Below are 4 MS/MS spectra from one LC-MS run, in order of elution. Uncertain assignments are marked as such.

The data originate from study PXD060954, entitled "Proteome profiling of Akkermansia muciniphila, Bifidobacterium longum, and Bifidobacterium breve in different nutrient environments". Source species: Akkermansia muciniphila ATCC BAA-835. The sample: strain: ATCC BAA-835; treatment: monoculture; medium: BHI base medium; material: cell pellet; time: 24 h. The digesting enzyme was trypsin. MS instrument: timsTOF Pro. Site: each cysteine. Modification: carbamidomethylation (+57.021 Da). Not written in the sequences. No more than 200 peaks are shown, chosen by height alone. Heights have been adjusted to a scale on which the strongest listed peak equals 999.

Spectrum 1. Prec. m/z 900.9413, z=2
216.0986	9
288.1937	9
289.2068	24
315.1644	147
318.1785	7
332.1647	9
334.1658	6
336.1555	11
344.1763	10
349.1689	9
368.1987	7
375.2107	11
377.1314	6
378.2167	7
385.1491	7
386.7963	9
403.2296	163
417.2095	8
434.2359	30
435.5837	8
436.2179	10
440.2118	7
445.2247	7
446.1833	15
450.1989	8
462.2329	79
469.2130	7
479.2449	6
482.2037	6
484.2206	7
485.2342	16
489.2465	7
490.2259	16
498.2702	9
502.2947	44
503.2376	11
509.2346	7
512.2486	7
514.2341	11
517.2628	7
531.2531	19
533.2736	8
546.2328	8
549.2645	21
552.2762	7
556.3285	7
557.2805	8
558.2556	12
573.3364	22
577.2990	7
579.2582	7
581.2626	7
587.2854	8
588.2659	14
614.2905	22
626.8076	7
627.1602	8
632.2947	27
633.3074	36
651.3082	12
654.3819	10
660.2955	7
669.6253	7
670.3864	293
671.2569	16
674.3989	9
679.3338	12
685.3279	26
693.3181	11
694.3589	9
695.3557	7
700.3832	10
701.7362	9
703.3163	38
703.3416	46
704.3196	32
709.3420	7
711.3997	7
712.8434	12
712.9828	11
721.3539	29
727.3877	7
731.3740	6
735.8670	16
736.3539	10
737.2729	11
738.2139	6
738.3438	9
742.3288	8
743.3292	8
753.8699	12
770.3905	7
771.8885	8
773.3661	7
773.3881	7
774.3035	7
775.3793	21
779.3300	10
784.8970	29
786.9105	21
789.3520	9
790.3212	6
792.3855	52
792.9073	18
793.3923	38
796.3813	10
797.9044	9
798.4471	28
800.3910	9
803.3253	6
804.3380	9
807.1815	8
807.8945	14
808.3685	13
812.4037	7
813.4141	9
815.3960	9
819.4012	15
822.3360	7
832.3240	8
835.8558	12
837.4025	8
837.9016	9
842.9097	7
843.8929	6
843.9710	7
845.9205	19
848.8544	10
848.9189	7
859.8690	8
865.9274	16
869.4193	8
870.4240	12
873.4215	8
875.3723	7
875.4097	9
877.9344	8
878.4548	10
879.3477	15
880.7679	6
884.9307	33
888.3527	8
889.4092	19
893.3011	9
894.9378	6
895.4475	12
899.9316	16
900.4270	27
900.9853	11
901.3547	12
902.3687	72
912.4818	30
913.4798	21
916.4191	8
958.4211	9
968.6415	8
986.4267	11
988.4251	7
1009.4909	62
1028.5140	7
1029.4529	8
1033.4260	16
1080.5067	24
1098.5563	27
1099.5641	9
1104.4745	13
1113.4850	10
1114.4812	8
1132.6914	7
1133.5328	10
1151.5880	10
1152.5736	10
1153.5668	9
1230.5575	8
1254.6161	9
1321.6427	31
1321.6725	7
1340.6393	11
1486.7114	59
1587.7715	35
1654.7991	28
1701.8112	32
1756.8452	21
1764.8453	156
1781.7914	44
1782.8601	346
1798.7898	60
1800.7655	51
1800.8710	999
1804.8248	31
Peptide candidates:
1. SQVFSTAAD[Dehydrated]NQPAVDIR, weak
2. SQVFST[Dehydrated]AADNQPAVDIR, very weak
Measured neutral mass: 1799.868 Da
Interpreted peaks for the first candidate: 216.0986 b2 | 315.1644 b3 | 336.1555 internal FST | 403.2296 y3 | 434.2359 a4 | 462.2329 b4 | 502.2947 y4 | 531.2531 b5-H2O | 549.2645 b5 | 573.3364 y5 | 626.8076 y12²⁺ | 632.2947 b6-H2O | 670.3864 y6 | 703.3416 b7-H2O | 721.3539 b7 | 784.8970 y15-NH3²⁺ | 792.3855 b8 | 793.3923 b8 13C | 798.4471 y7 | 848.9189 y16-NH3²⁺ | 889.4092 b9 | 895.4475 y8-NH3 | 912.4818 y8 | 913.4798 y8 13C | 986.4267 b10-NH3 | 1009.4909 y9 | 1113.4850 b11-H2O | 1114.4812 b11-H2O 13C | 1151.5880 y11 | 1321.6427 y13-H2O | 1486.7114 y14 | 1800.8710 precursor

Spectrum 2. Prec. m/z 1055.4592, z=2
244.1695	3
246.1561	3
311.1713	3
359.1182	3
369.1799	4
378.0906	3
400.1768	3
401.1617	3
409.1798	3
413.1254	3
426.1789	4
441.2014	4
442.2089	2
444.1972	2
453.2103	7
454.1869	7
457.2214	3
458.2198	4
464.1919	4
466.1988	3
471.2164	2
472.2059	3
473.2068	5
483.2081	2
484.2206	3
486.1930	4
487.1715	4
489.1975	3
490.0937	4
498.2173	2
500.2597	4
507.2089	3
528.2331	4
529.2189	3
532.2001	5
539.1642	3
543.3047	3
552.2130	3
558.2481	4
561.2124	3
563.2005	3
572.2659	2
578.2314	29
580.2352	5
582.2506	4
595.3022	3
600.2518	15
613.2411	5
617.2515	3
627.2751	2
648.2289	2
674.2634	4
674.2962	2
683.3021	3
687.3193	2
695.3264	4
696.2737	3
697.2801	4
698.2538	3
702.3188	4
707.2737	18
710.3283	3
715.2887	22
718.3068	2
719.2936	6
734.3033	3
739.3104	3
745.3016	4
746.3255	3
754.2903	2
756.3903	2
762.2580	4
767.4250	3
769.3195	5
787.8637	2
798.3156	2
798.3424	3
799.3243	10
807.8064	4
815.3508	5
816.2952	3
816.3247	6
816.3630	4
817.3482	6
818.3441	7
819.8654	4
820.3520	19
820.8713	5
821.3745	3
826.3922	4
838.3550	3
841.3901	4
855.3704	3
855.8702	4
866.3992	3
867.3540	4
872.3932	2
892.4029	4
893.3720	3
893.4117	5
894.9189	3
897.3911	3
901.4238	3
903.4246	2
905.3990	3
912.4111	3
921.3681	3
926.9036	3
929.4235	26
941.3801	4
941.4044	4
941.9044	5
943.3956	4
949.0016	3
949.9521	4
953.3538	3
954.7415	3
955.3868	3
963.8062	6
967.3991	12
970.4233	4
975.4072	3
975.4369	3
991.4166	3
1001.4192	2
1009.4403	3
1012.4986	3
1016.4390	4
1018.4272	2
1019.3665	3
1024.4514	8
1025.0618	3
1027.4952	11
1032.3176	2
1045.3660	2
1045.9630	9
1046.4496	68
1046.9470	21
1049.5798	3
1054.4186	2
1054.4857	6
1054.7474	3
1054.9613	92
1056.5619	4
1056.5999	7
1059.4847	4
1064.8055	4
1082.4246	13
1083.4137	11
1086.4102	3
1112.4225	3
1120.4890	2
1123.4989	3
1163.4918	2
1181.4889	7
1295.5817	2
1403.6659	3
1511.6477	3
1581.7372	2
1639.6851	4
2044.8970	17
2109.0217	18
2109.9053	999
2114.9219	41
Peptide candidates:
1. LN[Deamidated]GDAQDTIVDM[Oxidation]LENCER, strong
Calculated monoisotopic mass: 2108.8990 Da | Cleavages seen: 13 of 17 | Measured neutral mass: 2108.904 Da | Order not fixed by the main ion series: L1-N2, G3-D4, C16-R18
Interpreted peaks: 401.1617 b4 | 454.1869 b5-H2O | 464.1919 y3 | 472.2059 b5 | 561.2124 y4-NH3 | 572.2659 a6 | 578.2314 y4 | 582.2506 b6-H2O | 600.2518 b6 | 697.2801 b7-H2O | 698.2538 b7-NH3 | 707.2737 y5 | 715.2887 b7 | 798.3156 b8-H2O | 799.3243 b8-NH3 | 816.3247 b8 | 819.8654 y13²⁺ | 820.3520 y6 | 855.3704 y14²⁺ | 855.8702 y14²⁺ 13C | 901.4238 a9 | 929.4235 b9 | 941.4044 y16²⁺ | 941.9044 y16²⁺ 13C | 967.3991 y7 | 1018.4272 y8-CH4SO | 1046.4496 precursor-H2O²⁺ | 1046.9470 precursor-H2O²⁺ 13C | 1082.4246 y8 | 1163.4918 y9-H2O | 1181.4889 y9 | 2109.9053 precursor

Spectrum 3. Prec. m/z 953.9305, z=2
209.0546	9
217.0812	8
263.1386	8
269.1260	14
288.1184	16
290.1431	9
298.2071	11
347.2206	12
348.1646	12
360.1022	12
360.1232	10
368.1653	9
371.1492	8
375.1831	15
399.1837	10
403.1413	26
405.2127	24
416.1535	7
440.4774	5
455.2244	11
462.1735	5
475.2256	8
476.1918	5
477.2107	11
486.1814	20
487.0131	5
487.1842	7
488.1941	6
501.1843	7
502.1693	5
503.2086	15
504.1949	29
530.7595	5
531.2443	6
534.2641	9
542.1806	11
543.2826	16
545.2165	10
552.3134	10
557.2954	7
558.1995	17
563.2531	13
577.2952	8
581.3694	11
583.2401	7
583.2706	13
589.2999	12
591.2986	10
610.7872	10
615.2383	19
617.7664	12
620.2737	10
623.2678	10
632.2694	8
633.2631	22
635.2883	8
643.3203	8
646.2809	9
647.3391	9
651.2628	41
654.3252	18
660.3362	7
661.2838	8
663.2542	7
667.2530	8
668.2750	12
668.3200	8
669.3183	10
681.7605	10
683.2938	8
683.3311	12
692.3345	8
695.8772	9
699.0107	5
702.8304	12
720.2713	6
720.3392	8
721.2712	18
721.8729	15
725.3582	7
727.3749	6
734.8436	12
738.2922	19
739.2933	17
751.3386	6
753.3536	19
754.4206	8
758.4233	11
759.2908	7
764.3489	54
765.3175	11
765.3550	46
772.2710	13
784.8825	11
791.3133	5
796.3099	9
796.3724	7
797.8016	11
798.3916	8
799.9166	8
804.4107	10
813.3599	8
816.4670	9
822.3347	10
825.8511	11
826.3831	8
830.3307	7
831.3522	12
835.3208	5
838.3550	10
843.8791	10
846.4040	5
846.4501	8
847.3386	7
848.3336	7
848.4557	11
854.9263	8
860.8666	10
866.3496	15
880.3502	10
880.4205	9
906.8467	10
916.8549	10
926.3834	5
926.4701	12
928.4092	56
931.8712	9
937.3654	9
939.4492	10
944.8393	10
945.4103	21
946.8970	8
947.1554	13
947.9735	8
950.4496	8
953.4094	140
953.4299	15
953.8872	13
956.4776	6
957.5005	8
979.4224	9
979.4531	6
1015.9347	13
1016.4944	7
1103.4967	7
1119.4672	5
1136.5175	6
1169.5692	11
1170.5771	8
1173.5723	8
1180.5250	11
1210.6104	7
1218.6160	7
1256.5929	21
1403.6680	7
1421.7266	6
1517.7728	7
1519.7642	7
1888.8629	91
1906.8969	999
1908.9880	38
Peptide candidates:
1. ADTDTFSGALYGTW[Oxidation]TER, very weak
Measured neutral mass: 1905.846 Da
Interpreted peaks: 288.1184 b3 | 403.1413 b4 | 405.2127 y3 | 486.1814 b5-H2O | 487.1842 b5-H2O 13C | 504.1949 b5 | 620.2737 y11-NH3²⁺ | 623.2678 a6 | 633.2631 b6-H2O | 651.2628 b6 | 720.2713 b7-H2O | 738.2922 b7 | 739.2933 b7 13C | 838.3550 a9 | 866.3496 b9 | 928.4092 y7 | 945.4103 precursor-NH3²⁺ | 979.4224 b10 | 1169.5692 y10 | 1170.5771 y10 13C | 1256.5929 y11 | 1403.6680 y12

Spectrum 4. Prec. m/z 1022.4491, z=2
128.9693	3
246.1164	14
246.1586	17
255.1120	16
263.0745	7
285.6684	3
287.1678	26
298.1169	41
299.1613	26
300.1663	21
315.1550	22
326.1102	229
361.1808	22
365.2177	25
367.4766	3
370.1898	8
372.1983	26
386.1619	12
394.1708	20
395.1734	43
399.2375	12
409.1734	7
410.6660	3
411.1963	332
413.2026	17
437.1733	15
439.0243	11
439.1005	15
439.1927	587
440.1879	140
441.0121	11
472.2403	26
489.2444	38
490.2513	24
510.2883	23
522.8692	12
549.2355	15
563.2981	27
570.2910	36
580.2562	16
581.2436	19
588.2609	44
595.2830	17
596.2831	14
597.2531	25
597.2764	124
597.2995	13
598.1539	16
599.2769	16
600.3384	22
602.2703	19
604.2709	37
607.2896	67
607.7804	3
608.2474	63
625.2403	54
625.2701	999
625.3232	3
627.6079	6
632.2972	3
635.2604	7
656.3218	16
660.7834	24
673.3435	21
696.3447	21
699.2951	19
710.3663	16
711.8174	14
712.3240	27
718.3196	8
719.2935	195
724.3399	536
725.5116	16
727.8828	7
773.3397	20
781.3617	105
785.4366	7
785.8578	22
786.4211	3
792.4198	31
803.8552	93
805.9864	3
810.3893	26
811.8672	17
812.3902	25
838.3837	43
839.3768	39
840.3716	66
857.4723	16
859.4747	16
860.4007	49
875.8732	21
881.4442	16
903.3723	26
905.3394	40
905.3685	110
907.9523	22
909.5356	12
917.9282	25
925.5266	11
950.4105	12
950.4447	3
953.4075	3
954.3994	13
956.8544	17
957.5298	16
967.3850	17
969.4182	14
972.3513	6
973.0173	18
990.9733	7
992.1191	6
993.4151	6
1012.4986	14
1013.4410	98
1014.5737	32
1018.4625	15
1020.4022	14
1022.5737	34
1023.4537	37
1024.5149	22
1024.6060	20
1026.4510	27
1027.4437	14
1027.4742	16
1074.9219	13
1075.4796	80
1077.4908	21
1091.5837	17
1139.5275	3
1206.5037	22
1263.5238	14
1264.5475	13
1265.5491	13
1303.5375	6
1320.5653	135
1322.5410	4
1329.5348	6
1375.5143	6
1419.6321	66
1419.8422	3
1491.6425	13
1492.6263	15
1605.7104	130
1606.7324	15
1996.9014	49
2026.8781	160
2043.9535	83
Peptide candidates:
1. GN[Ammonia-loss]GNIWVGGMGIWDDQDAR, very weak
2. GNGN[Ammonia-loss]IWVGGMGIWDDQDAR, very weak
Measured neutral mass: 2042.884 Da
Interpreted peaks for the first candidate: 246.1586 y2 | 298.1169 a4 | 326.1102 b4 | 361.1808 y3 | 399.2375 internal IWV | 411.1963 a5 | 439.1927 b5 | 489.2444 y4 | 490.2513 y4 13C | 597.2764 a6 | 604.2709 y5 | 608.2474 b6-NH3 | 625.2701 b6 | 660.7834 y12²⁺ | 696.3447 a7 | 719.2935 y6 | 724.3399 b7 | 781.3617 b8 | 810.3893 a9 | 838.3837 b9 | 905.3685 y7 | 969.4182 b10 | 1013.4410 precursor-H2O²⁺ | 1018.4625 y8 | 1026.4510 b11 | 1075.4796 y9 | 1139.5275 b12 | 1206.5037 y10 | 1263.5238 y11 | 1303.5375 y12-NH3 | 1320.5653 y12 | 1419.6321 y13 | 1605.7104 y14